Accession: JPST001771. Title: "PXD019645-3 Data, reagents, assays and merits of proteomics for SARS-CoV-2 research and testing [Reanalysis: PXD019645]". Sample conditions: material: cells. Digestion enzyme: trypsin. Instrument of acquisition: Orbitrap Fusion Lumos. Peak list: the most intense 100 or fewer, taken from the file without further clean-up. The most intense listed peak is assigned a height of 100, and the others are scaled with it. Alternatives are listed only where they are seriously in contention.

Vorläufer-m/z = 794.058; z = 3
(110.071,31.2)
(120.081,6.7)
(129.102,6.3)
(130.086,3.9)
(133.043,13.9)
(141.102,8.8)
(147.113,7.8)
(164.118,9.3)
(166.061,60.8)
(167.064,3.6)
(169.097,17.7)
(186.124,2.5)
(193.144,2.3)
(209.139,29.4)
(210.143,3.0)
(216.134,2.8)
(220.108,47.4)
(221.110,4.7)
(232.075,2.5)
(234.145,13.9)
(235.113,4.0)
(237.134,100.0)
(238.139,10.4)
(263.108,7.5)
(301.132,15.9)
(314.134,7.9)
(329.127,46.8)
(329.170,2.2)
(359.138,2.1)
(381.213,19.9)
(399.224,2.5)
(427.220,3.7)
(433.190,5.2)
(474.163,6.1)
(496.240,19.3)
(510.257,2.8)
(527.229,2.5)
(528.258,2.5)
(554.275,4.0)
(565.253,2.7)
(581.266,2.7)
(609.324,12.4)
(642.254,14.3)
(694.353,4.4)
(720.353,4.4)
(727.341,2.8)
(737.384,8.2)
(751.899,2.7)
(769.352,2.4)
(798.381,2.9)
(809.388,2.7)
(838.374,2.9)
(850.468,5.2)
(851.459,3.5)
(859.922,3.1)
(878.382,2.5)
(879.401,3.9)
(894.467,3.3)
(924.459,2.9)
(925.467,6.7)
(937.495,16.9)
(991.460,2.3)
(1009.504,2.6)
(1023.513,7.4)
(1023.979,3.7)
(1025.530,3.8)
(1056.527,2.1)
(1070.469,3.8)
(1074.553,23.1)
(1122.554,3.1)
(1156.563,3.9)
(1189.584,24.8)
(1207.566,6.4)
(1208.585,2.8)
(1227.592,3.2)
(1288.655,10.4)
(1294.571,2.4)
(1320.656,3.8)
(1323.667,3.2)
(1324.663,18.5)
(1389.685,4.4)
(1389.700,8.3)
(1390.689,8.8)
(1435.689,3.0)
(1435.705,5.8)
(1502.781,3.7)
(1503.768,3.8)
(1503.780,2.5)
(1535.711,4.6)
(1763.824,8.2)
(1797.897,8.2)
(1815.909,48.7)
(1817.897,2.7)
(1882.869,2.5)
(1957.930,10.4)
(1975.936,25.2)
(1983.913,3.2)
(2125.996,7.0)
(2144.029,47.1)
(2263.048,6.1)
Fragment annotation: {"147.113": "y1 +K", "234.145": "y2 +S", "381.213": "y3 +F", "496.240": "y4 +D", "609.324": "y5 +I", "737.384": "y6 +Q", "850.468": "y7 +L", "937.495": "y8 +S", "1074.553": "y9 +H", "1189.584": "y10 +D", "1288.655": "y11 +V", "1389.700": "y12 +T", "1502.781": "y13 +L", "751.899": "y13²⁺", "1815.909": "y16 +PTD", "1975.936": "y17 +C(+57.02)", "2144.029": "y19 +PA", "237.134": "b2 +VH", "565.253": "b5 +PAC(+57.02)", "878.382": "b8 +PTD", "991.460": "b9 +L", "129.102": "y1-H2O", "130.086": "y1-NH3", "216.134": "y2-H2O", "720.353": "y6-NH3", "1797.897": "y16-H2O", "1957.930": "y17-H2O", "209.139": "a2", "141.102": "int. PA-CO", "169.097": "int. PA", "232.075": "int. AC(+57.02)", "314.134": "int. PTD", "329.127": "int. PAC(+57.02)", "359.138": "int. C(+57.02)PT", "427.220": "int. PTDL", "474.163": "int. C(+57.02)PTD", "527.229": "int. PAC(+57.02)PT", "642.254": "int. PAC(+57.02)PTD", "110.071": "imm. H", "120.081": "imm. F", "133.043": "imm. C(cam)", "210.143": "a2 isotope", "238.139": "b2 isotope", "1503.780": "y13 isotope"}
ID: VHPAC(+57.02)PTDLTVDHSLQIDFSK - very strong
Calculated monoisotopic mass: 2379.1529 Da
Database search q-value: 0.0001
Precursor neutral mass: 2379.152 Da
Order not fixed by the main ion series: V1-H2, P3-A4, P6-D8